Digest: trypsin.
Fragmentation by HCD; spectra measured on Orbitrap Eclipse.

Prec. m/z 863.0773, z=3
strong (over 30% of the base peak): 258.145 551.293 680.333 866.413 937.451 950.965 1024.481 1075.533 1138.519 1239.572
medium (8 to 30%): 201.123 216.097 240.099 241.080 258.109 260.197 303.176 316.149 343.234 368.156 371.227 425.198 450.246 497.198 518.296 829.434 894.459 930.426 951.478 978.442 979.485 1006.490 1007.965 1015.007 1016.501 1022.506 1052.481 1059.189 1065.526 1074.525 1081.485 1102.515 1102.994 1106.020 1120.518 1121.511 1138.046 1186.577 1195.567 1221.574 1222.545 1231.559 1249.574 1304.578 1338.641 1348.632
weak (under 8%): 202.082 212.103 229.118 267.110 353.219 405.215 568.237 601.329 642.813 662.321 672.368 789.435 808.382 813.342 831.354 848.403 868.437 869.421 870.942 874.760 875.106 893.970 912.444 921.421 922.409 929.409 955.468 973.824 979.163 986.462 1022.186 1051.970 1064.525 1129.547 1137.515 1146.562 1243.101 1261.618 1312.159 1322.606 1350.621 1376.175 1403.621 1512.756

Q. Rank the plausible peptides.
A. SLGIFTAGGSGDGEVTNSAWETFQR, high, 90%

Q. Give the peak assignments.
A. y2 = 303.176; y3 = 450.246; y4 = 551.293; y5 = 680.333; y6 = 866.413; y7 = 937.451; y8 = 1024.481; y9 = 1138.519; y10 = 1239.572; y11 = 1338.641; b2 = 201.123; b3 = 258.145; b4 = 371.227; b5 = 518.296; b13 = 1120.518; b14 = 1249.574; b15 = 1348.632; y5-H2O = 662.321; y6-H2O = 848.403; y6-NH3(2+) = 425.198; y10-NH3 = 1222.545; b4-H2O = 353.219; b6-H2O = 601.329; b7-H2O = 672.368; b13-H2O = 1102.515; b14-H2O = 1231.559; a4 = 343.234; a14 = 1221.574; int(NS) = 202.082; int(TN) = 216.097; int(EV) = 229.118